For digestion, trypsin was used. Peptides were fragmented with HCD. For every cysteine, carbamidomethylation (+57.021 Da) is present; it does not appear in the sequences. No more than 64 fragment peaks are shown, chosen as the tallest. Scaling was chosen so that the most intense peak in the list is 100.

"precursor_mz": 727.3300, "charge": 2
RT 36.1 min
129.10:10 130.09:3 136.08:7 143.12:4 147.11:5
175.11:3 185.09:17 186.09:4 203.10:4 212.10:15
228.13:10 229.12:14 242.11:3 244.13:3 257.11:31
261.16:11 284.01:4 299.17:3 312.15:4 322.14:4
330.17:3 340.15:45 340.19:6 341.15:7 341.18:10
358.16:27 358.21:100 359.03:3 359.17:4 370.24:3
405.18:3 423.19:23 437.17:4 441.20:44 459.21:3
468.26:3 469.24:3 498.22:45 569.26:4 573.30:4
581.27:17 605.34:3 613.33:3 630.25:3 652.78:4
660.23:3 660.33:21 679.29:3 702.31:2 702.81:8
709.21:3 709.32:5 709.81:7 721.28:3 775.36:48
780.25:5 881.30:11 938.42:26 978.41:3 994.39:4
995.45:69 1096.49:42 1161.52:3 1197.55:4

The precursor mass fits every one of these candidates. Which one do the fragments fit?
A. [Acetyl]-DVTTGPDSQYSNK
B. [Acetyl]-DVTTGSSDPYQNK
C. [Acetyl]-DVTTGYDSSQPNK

C, i.e. [Acetyl]-DVTTGYDSSQPNK.

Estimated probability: 0.99
Peak annotations: {"y1-H2O": 129.10, "y1-NH3": 130.09, "immonium Y": 136.08, "y1": 147.11, "internal-TT-CO": 175.11, "internal-TT-H2O": 185.09, "internal-TT": 203.10, "internal-PN": 212.10, "a2": 229.12, "y2-NH3": 244.13, "b2": 257.11, "y2": 261.16, "internal-TGY": 322.14, "a3": 330.17, "b3-H2O": 340.15, "y3-NH3": 341.18, "b3": 358.16, "y3": 358.21, "internal-TTGY": 423.19, "internal-TGYD": 437.17, "b4-H2O": 441.20, "b4": 459.21, "y4-H2O": 468.26, "y4-NH3": 469.24, "y5": 573.30, "y6": 660.33, "b6": 679.29, "y7": 775.36, "y8": 938.42, "y9-NH3": 978.41, "y9": 995.45, "y10": 1096.49, "y11": 1197.55}